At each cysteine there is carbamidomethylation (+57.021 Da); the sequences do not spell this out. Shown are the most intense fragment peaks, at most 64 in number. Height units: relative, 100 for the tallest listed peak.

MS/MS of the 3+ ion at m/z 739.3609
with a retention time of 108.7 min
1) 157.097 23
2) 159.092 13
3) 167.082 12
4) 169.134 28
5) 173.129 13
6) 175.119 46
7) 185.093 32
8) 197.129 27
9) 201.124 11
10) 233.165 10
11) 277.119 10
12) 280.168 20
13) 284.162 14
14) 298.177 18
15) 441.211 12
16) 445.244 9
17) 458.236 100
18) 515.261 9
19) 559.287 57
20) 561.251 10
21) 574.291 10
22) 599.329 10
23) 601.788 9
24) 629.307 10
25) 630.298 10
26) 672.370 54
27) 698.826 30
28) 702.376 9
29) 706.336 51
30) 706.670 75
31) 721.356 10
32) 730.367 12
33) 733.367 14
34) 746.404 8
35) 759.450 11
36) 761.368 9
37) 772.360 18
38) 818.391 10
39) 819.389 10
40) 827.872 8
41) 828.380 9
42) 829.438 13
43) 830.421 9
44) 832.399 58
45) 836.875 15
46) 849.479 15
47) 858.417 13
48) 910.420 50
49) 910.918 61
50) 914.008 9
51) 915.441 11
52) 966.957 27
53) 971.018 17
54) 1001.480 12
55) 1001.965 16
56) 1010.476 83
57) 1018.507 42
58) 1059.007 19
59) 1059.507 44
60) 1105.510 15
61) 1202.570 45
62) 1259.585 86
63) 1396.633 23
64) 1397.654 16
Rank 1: VPSLFEFHGPSWCLTPADR
Probability correct: 0.99
Modifications: only the fixed ones; Calculated mass: 2215.0521 Da; Error: +4.0 ppm; Matched intensity: 83%; Backbone bonds with an ion: 15 of 18; Source protein: Tissue factor pathway inhibitor (TFPI, P10646); Residues: 205-223; Taxon: Homo sapiens; Precursor neutral mass: 2215.061 Da
Matched peaks:
1) 157.097 23 = int PS-CO
2) 159.092 13 = imm W
3) 167.082 12 = int PS-H2O
4) 169.134 28 = a(2)
5) 173.129 13 = int SL-CO
6) 175.119 46 = y(1)
7) 185.093 32 = int PS
8) 197.129 27 = b(2)
9) 201.124 11 = int SL
10) 233.165 10 = none
11) 277.119 10 = int FE
12) 280.168 20 = int PSL-H2O
13) 284.162 14 = b(3)
14) 298.177 18 = int PSL
15) 441.211 12 = y(4)-NH3
16) 445.244 9 = int PSLF
17) 458.236 100 = y(4)
18) 515.261 9 = none
19) 559.287 57 = y(5)
20) 561.251 10 = int FEFH
21) 574.291 10 = int PSLFE
22) 599.329 10 = none
23) 601.788 9 = y(10)^2+
24) 629.307 10 = none
25) 630.298 10 = y(11)^2+
26) 672.370 54 = y(6)
27) 698.826 30 = y(12)^2+
28) 702.376 9 = none
29) 706.336 51 = y(18)^3+
30) 706.670 75 = y(18)^3+ 13C
31) 721.356 10 = int PSLFEF
32) 730.367 12 = none
33) 733.367 14 = none
34) 746.404 8 = none
35) 759.450 11 = none
36) 761.368 9 = none
37) 772.360 18 = y(13)^2+
38) 818.391 10 = none
39) 819.389 10 = none
40) 827.872 8 = y(14)-H2O^2+
41) 828.380 9 = y(14)-H2O^2+ 13C
42) 829.438 13 = none
43) 830.421 9 = none
44) 832.399 58 = y(7)
45) 836.875 15 = y(14)^2+
46) 849.479 15 = none
47) 858.417 13 = none
48) 910.420 50 = y(15)^2+
49) 910.918 61 = y(15)^2+ 13C
50) 914.008 9 = none
51) 915.441 11 = none
52) 966.957 27 = y(16)^2+
53) 971.018 17 = none
54) 1001.480 12 = y(17)-H2O^2+
55) 1001.965 16 = y(17)-NH3^2+
56) 1010.476 83 = y(17)^2+
57) 1018.507 42 = none
58) 1059.007 19 = y(18)^2+
59) 1059.507 44 = y(18)^2+ 13C
60) 1105.510 15 = y(9)
61) 1202.570 45 = y(10)
62) 1259.585 86 = y(11)
63) 1396.633 23 = y(12)
64) 1397.654 16 = none

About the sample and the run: Species sampled: Homo sapiens. Conditions of this sample: treatment: SP1 motif DNA; method: label-free; reduction/alkylation: DTT and iodoacetamide. Protease used: trypsin. Precursors were fragmented using HCD.